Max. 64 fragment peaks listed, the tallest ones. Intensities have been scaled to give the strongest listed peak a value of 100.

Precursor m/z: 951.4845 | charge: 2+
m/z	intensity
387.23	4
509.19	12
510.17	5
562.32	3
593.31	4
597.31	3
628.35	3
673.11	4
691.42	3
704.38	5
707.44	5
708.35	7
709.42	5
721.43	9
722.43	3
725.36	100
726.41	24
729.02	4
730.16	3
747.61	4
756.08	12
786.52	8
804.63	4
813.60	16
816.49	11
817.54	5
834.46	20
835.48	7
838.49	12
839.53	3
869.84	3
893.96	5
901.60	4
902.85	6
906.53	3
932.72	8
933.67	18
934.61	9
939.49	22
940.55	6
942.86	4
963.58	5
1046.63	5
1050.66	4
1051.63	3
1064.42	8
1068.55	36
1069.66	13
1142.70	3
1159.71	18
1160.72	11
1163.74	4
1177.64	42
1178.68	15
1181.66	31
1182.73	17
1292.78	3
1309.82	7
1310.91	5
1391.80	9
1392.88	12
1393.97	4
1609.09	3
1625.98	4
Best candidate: YLDSNKIETIPNGYFK
Confidence: 99%
Modifications: none | Elemental formula: C88H132N20O27 | Mass error: -1.4 ppm | Cleavages seen: 9 of 15 | Protein: Prolargin (PRELP, P51888) | Cleavage: one end was not made by the enzyme | Order not fixed by the main ion series: Y1-L2, S4-N5, N12-K16
Fragment annotation:
y5: 628.35
y6: 725.36
y7: 838.49
y8: 939.49
y9: 1068.55
y10: 1181.66
y11: 1309.82
y13^2: 756.08
y14: 1625.98
y14^2: 813.60
b5: 593.31
b6: 721.43
b7: 834.46
b8: 963.58
b9: 1064.42
b10: 1177.64
y6-H2O: 707.44
y6-NH3: 708.35
y9-H2O: 1050.66
y10-H2O: 1163.74
y11-NH3: 1292.78
b6-NH3: 704.38
b7-H2O: 816.49
b9-H2O: 1046.63
b10-H2O: 1159.71
b6 isotope: 722.43
y6 isotope: 726.41
b7 isotope: 835.48
y7 isotope: 839.53
y8 isotope: 940.55
y9 isotope: 1069.66
b10-H2O isotope: 1160.72
b10 isotope: 1178.68
y10 isotope: 1182.73
y11 isotope: 1310.91

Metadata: The biological source of the sample is Homo sapiens. Conditions of this sample: material: carotid atherosclerotic plaque tissue; clinical group: carotid atherosclerosis; method: SDS-PAGE in-gel tryptic digest, label-free LC-MS/MS; fraction: gel band 9. Protease used: trypsin. Fragmentation method: CID. MS2 resolution: low (0.5 m/z tolerance).